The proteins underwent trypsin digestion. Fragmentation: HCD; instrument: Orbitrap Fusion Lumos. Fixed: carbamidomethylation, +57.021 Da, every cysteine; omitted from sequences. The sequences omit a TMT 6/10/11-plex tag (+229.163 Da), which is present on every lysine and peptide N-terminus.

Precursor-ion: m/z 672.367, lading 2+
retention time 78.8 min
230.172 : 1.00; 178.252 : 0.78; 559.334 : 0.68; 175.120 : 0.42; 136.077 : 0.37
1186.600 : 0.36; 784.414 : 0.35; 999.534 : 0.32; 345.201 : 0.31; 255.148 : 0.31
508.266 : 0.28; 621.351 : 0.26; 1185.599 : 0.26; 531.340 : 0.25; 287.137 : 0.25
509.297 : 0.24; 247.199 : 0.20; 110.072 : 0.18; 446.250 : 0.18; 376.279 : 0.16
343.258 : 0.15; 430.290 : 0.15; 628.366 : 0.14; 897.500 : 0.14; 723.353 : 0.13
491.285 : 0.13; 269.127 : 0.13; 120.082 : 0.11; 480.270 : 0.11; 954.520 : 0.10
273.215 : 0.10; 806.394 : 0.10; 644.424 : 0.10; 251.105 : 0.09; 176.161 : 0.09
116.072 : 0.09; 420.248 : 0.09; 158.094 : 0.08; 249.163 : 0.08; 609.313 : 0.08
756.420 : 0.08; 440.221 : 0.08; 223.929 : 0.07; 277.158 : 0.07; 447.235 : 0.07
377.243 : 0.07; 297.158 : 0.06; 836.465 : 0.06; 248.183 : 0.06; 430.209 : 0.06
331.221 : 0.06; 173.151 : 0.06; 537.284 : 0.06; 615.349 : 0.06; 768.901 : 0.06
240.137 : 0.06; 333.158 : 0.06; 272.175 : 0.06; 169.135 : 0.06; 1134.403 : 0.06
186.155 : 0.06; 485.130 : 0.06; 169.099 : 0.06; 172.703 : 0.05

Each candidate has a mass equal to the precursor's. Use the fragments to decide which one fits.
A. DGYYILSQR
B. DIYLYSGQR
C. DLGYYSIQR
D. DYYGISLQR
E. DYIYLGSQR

The answer is E, DYIYLGSQR.

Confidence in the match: very strong
Annotation:
ion	m/z
immonium Y	136.077
y1-NH3	158.094
y1	175.120
whole tag	230.172
b1	345.201
y4-NH3	430.209
YIY internal	440.221
y4	447.235
a2	480.270
b2	508.266
b3	621.351
a4	756.420
b4	784.414
y7	836.465
b5	897.500
b6	954.520
y8	999.534